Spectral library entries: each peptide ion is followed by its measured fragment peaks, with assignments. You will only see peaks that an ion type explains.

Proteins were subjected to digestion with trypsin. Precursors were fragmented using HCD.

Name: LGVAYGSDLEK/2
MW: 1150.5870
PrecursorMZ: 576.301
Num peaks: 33
84.0448 4 imm E-18
84.0813 9 imm K-17
86.0970 100 imm L/I
129.1024 21 y1-18
130.0862 7 y1-17
136.0758 30 imm Y
143.1179 22 a2
147.1128 14 y1
157.0974 10 internal GV
171.1129 46 b2
207.1127 12 internal AY-28
215.1390 23 internal LE-28
228.1341 13 internal GVA
235.1062 6 internal AY
242.1863 4 a3
243.1337 5 internal LE
258.1444 12 y2-18
260.0876 9 internal GSD
270.1811 31 b3
276.1554 16 y2
313.2227 4 a4
341.2186 6 b4
373.1724 7 internal GSDL
389.2392 16 y3
423.1505 10 internal YGSD
504.2671 10 y4
591.2969 8 y5
648.3198 42 y6
793.3700 4 y7-18
811.3832 40 y7
882.4202 42 y8
981.4952 4 y9
1038.5110 12 y10
How sure: confident, 99%

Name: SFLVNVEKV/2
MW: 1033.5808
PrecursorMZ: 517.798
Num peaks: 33
72.0811 11 imm V
84.0446 3 imm E-18
84.0810 9 imm K-17
86.0966 41 imm L/I
87.0554 7 imm N
102.0550 5 imm E
120.0805 21 imm F
185.1641 8 internal LV-28
186.1234 7 internal VN-28
207.1121 100 a2
213.1589 6 internal LV
214.1178 18 internal VN
229.1177 2 internal VE
229.1523 2 y2-17
233.1647 3 internal FL-28
235.1067 35 b2
240.1333 18 internal EK-18
246.1801 15 y2
258.1436 5 internal EK
261.1581 2 internal FL
313.1860 5 internal VNV
327.2013 12 internal LVN
343.1596 7 internal NVE
348.1899 7 b3
357.2113 6 y3-18
375.2229 8 y3
426.2697 2 internal LVNV
442.2280 3 internal VNVE
474.2891 3 y4
570.3234 2 y5-18
588.3326 10 y5
687.3998 8 y6
800.4844 8 y7
How sure: confident, 99%

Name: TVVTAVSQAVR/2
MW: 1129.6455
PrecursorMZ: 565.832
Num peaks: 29
84.0448 4 imm Q-17
101.0714 13 imm Q
112.0872 2 imm R-17
143.1179 3 internal AV-28
158.0924 6 y1-17
171.1129 2 internal AV
171.1497 3 internal VV-28
173.1286 100 a2
175.1192 24 y1
183.1129 13 b2-18
187.1078 2 internal VS
199.1439 2 internal VV
201.1236 58 b2
216.0978 4 internal SQ
254.1502 7 internal VTA-18
257.1616 3 y2-17
272.1607 3 internal VTA
274.1871 2 y2
287.1350 5 internal SQA
300.1921 3 b3
328.1980 2 y3-17
345.2255 2 y3
386.2040 3 internal AVSQ
473.2805 2 y4
560.3157 13 y5
659.3844 11 y6
730.4202 11 y7
831.4683 19 y8
930.5361 13 y9
How sure: confident, 99%

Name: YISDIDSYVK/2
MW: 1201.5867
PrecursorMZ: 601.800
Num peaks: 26
84.0811 7 imm K-17
86.0967 63 imm L/I
129.1020 9 y1-18
130.0859 6 y1-17
136.0753 100 imm Y
147.1122 12 y1
173.1279 2 internal IS-28
183.1127 2 internal IS-18
201.1229 7 internal IS
203.0656 3 internal SD
229.1172 5 internal DI
246.1802 6 y2
249.1588 62 a2
251.1020 3 internal SY
277.1538 4 b2
298.1379 4 internal ISD-18
316.1481 6 internal ISD
348.1177 4 internal DSY-18
366.1271 3 internal DSY
409.2428 5 y3
431.1790 5 internal SDID
496.2763 8 y4
611.3024 5 y5
724.3844 6 y6
926.4437 20 y8
1039.5322 2 y9
How sure: confident, 99%

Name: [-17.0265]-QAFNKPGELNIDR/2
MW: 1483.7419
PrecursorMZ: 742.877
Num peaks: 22
120.0807 41 imm F
155.0807 3 a2
158.0918 3 y1-17
175.1185 32 y1
234.1237 3 internal FN-28
243.1458 9 internal NK
262.1178 7 internal FN
284.1233 3 internal PGE
290.1446 3 y2
330.1436 4 b3
397.2077 3 internal PGEL
457.2361 3 y8(2+)
511.2481 3 internal PGELN
517.2692 4 y4
521.2826 2 y9(2+)
555.2523 5 b5-17
630.3527 7 y5
734.3605 3 parent-17(2+)
816.4199 11 y7
896.4494 5 y8-17
913.4714 100 y8
1041.5566 3 y9
How sure: confident, 99%